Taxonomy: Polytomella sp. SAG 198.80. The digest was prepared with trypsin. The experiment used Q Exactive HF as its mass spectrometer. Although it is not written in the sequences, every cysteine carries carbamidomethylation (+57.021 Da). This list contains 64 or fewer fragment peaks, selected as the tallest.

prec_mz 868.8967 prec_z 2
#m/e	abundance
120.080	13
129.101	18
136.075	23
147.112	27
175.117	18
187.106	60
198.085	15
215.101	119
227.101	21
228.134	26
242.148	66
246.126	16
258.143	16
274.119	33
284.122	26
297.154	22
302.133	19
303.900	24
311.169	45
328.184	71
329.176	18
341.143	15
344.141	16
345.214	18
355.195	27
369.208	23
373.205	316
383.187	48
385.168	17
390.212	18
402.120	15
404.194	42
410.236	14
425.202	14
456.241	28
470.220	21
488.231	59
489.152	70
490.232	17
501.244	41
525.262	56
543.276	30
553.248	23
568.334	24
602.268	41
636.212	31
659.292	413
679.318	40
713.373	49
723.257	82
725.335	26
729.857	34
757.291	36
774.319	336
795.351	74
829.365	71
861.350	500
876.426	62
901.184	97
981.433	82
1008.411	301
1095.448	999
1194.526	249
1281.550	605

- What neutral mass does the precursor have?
  1735.779 Da. Working: subtract the proton mass 1.00728 from the m/z, then multiply by 2.

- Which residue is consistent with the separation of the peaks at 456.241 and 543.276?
  The residue matching the gap of 87.035 is serine (S), residue mass 87.032.

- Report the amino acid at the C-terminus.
  The residue is lysine (K).

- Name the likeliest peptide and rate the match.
  1. DVLQSVSFSN[Deamidated]GNDPEK [98%]

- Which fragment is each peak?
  [(147.112, "y1+"), (373.205, "y3+"), (488.231, "y4+"), (602.268, "y5+"), (659.292, "y6+"), (774.319, "y7+"), (861.350, "y8+"), (1008.411, "y9+"), (1095.448, "y10+"), (1194.526, "y11+"), (1281.550, "y12+"), (215.101, "b2+"), (328.184, "b3+"), (456.241, "b4+"), (543.276, "b5+"), (129.101, "y1-H2O+"), (258.143, "y2-H2O+"), (355.195, "y3-H2O+"), (470.220, "y4-H2O+"), (757.291, "y7-NH3+"), (525.262, "b5-H2O+"), (187.106, "a2+"), (227.101, "internal PE"), (242.148, "internal LQ"), (311.169, "internal LQS-H2O"), (329.176, "internal LQS"), (402.120, "internal N[Deamidated]GND"), (120.080, "imm(F)")]

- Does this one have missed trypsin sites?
  No, none.

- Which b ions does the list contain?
  b2, b3, b4 and b5.